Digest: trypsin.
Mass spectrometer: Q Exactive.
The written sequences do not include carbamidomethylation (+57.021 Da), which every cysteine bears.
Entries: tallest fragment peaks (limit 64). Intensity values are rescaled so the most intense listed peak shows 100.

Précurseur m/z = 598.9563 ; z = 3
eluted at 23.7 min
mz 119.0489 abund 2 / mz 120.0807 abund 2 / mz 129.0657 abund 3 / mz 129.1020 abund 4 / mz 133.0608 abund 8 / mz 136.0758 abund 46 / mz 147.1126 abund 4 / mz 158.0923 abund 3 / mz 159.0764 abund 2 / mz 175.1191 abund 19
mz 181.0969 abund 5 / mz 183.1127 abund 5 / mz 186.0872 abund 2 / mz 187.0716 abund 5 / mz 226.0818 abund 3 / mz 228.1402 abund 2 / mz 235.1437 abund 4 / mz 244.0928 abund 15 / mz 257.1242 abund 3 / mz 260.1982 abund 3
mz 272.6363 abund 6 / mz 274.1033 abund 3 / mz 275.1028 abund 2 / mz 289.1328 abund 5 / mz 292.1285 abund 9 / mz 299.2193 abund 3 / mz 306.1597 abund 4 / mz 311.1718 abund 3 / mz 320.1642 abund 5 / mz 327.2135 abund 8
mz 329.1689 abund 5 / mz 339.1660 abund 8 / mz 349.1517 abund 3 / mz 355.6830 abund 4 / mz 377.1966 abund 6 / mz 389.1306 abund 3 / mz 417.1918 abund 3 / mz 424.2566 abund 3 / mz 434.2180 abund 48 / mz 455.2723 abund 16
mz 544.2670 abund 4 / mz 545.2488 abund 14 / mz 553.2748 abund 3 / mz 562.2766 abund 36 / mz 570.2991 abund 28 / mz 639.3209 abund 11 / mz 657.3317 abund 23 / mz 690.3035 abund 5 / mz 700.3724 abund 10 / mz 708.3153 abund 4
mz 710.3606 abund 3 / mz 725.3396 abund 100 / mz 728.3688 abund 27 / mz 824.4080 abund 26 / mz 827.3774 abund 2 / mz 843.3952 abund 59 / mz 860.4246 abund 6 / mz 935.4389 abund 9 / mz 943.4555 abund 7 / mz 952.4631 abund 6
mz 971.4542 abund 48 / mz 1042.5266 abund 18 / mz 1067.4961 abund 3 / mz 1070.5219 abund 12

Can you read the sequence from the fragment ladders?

The neutral mass is 1793.847 Da for the 3+ precursor at m/z 598.9563.

y ions: C-terminus first, starting mass water plus a proton (19.018):
y1 175.1191: +156.1013 = R
y2 306.1597: +131.0406 = M
y3 377.1966: +71.0369 = A
y4 434.2180: +57.0214 = G
y5 562.2766: +128.0586 = Q
y6 725.3396: +163.0630 = Y
y7 824.4080: +99.0684 = V
y8 952.4631: +128.0551 = Q
y9 1067.4961: +115.0330 = D
Mass difference, last y ion to MH+: 727.36 = residues not identified by this step

b series | from N-terminus | start H+ (1.007):
b ion 327.2135: +326.2062 = residues not identified by this step
b ion 455.2723: +128.0588 = Q
b ion 570.2991: +115.0268 = D
b ion 657.3317: +87.0326 = S
b ion 728.3688: +71.0371 = A
b ion 843.3952: +115.0264 = D
b ion 971.4542: +128.0590 = Q
b ion 1070.5219: +99.0677 = V

Reading, N- to C-terminus: <326.2062>QDSADQVYQGAMR (unresolved stretches are given as masses).

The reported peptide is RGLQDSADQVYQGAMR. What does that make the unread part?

The gap of 326.2062 is RGL, calculated 326.207.
The whole peptide comes to 1793.848 Da, against 1793.847 measured.

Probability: 0.99
Fragment matches: 129.0657 [internal GA], 136.0758 [Imm-Y], 158.0923 [y1-NH3], 159.0764 [internal SA], 175.1191 [y1], 186.0872 [internal QG], 187.0716 [internal AD], 228.1402 [b4++], 244.0928 [internal QD], 257.1242 [internal QGA], 274.1033 [internal DSA], 289.1328 [y2-NH3], 292.1285 [internal YQ], 299.2193 [a3], 306.1597 [y2], 320.1642 [b6-H2O++], 327.2135 [b3], 329.1689 [b6++], 349.1517 [internal YQG], 355.6830 [b7-H2O++], 377.1966 [y3], 389.1306 [internal DSAD], 417.1918 [y4-NH3], 434.2180 [y4], 455.2723 [b4], 545.2488 [y5-NH3], 553.2748 [b5-NH3], 562.2766 [y5], 570.2991 [b5], 639.3209 [b6-H2O], 657.3317 [b6], 700.3724 [a7], 708.3153 [y6-NH3], 710.3606 [b7-H2O], 725.3396 [y6], 728.3688 [b7], 824.4080 [y7], 843.3952 [b8], 935.4389 [y8-NH3], 943.4555 [a9], 952.4631 [y8], 971.4542 [b9], 1042.5266 [a10], 1067.4961 [y9], 1070.5219 [b10]